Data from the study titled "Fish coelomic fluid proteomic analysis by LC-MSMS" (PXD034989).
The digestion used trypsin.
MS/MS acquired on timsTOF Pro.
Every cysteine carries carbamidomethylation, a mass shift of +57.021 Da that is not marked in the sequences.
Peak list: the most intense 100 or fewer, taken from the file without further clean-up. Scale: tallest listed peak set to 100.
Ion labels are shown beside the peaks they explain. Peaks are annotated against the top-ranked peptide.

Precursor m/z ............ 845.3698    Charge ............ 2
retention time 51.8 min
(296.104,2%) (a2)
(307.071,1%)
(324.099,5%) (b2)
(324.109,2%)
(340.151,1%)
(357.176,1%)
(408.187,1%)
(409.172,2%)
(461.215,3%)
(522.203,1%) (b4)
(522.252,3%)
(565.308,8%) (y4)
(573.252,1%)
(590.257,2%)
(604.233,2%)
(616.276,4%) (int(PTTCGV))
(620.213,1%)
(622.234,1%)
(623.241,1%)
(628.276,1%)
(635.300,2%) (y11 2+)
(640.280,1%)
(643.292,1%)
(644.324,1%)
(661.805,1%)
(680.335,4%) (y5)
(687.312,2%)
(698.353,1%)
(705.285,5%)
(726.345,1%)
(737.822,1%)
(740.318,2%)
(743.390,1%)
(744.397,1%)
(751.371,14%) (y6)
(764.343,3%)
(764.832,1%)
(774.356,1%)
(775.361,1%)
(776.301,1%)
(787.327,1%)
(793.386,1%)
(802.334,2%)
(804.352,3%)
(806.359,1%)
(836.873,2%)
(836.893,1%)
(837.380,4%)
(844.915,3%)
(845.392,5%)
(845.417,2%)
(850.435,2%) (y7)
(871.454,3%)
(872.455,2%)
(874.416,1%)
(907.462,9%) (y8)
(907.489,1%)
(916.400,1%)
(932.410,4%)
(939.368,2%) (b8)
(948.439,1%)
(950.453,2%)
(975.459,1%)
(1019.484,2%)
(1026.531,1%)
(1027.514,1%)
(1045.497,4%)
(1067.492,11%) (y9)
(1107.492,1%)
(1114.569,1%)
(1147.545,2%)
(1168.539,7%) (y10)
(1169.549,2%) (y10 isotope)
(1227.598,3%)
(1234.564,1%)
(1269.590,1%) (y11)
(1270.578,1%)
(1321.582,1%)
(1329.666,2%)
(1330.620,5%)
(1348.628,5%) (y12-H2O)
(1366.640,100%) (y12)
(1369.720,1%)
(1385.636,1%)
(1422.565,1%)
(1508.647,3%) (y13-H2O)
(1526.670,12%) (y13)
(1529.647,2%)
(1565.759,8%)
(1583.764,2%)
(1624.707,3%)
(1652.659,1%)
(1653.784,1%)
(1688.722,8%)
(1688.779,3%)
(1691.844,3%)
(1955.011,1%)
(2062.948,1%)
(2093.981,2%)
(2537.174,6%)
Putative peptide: YCPTTCGVADYLNR (99%)
Elemental formula: C71H108N20O24S2; Theoretical neutral mass: 1688.7287 Da; Intensity explained: 55%; Cleavages seen: 10 of 13; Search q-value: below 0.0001; Order taken from the database: Y11-R14